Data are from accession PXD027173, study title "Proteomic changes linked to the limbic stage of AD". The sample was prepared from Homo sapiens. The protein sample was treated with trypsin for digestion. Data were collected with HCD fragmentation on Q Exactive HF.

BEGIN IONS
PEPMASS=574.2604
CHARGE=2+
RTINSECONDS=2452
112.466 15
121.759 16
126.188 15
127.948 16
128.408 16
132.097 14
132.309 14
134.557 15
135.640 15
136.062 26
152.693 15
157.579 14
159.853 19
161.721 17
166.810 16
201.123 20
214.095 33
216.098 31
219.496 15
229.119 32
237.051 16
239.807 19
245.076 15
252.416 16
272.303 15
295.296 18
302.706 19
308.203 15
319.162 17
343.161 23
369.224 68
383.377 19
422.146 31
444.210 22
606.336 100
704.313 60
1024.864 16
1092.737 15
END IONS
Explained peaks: {"y6-98": 606.336, "y3": 369.224, "y6": 704.313, "b2": 229.119, "b3": 343.161, "b4": 444.210, "a2": 201.123}
Proposed peptides:
1. LDNTPAS(ph)PPR (confidence 0.90)
Molecular formula: C45H75N14O19P
Precursor mass error: -0.7 ppm
Bond coverage: 4 of 9
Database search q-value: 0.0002
Taxon: Homo sapiens